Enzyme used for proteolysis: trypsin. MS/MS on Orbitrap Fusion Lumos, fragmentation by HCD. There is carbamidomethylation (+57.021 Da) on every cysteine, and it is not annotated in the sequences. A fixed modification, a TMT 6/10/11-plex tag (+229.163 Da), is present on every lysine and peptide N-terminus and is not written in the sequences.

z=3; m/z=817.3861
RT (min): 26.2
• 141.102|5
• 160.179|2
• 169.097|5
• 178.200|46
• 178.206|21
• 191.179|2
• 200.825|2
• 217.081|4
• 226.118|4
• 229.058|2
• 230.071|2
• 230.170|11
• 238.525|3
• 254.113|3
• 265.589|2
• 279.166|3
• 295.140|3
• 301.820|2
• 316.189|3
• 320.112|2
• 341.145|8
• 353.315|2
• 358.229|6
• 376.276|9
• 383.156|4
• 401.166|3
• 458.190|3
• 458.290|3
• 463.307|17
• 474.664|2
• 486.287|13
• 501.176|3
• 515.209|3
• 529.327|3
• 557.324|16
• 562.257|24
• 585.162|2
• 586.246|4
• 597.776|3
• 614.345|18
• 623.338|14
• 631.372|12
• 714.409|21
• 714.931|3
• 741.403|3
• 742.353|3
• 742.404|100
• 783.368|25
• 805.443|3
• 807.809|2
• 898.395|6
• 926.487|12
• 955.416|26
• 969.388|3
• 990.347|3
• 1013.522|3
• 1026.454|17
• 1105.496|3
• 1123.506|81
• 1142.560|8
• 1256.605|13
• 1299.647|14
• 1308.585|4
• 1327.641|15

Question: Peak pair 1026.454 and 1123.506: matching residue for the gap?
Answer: The match is proline (P): gap 97.052, residue mass 97.053.

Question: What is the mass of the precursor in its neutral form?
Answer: 2449.136 Da, calculated as (m/z − 1.00728) × 3.

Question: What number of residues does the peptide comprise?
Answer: 20 residues in total.

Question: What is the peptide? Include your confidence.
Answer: QQAGQPSSEGGAPAGDCCSK
Certainty: secure

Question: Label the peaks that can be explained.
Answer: y1 = 376.276, y2 = 463.307, y3 = 623.338, y4 = 783.368, y5 = 898.395, y6 = 955.416, y7 = 1026.454, y8 = 1123.506, y8^2 = 562.257, y9^2 = 597.776, y11 = 1308.585, b1 = 358.229, b2 = 486.287, b3 = 557.324, b4 = 614.345, b5 = 742.404, b7 = 926.487, b8 = 1013.522, b9 = 1142.560, b11 = 1256.605, b12 = 1327.641, y8-H2O = 1105.496, a2 = 458.290, a3 = 529.327, a5 = 714.409, a12 = 1299.647, internal AP-CO = 141.102, internal AP = 169.097, internal SE = 217.081, internal QP = 226.118, internal PAGD = 341.145, internal PSSE = 401.166, internal PSSEG = 458.190, internal PAGDC = 501.176, internal PSSEGG = 515.209, intact tag = 230.170

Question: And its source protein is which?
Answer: Protein phosphatase 1 regulatory subunit 3G (Ppp1r3g, Q9CW07), residues 98 to 117.

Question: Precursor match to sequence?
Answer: Against the calculated m/z of 817.3862, the error is -0.1 ppm.